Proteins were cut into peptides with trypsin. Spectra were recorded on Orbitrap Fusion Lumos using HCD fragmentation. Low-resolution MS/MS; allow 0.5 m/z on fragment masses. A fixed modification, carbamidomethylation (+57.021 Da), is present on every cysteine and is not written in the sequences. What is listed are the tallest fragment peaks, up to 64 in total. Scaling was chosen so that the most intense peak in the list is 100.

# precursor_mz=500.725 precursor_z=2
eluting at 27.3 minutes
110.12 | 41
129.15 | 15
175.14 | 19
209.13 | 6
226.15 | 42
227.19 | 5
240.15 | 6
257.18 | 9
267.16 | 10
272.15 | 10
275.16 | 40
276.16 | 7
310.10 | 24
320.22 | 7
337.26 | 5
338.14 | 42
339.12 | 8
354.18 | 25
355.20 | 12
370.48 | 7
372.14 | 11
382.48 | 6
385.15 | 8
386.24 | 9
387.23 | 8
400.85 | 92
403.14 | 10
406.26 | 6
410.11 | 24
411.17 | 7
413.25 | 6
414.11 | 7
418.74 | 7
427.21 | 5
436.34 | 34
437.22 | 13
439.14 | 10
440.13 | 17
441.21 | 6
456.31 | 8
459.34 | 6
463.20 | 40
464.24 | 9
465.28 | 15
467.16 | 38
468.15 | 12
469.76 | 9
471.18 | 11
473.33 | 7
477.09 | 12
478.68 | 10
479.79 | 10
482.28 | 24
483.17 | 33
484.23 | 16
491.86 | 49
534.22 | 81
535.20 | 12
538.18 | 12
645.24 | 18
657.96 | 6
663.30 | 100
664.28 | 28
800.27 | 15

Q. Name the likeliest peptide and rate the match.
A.
* [Acetyl]-SAHEAGSSGR - 99%

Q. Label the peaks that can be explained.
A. 663.30 = y(7), 400.85 = y(8)++, 534.22 = y(6), 491.86 = precursor-H2O++, 338.14 = b(3), 110.12 = imm. H, 463.20 = y(5), 467.16 = b(4), 436.34 = y(9)++, 310.10 = a(3), 175.14 = y(1), 645.24 = y(7)-H2O, 800.27 = y(8), 535.20 = y(6) iso1, 468.15 = b(4) iso1, 538.18 = b(5), 439.14 = a(4), 464.24 = y(5) iso1, 385.15 = b(8)++, 320.22 = b(3)-H2O, 406.26 = y(4), 427.21 = y(9)-H2O++

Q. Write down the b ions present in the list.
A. b3, b4, b5 and b8.

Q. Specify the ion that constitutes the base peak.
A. You are looking at y(7) at m/z 663.30, which corresponds to the last 7 residues (EAGSSGR), charge 1+.

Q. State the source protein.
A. Unconventional myosin-IXb (Myo9b, Q9QY06), residues 2 to 11.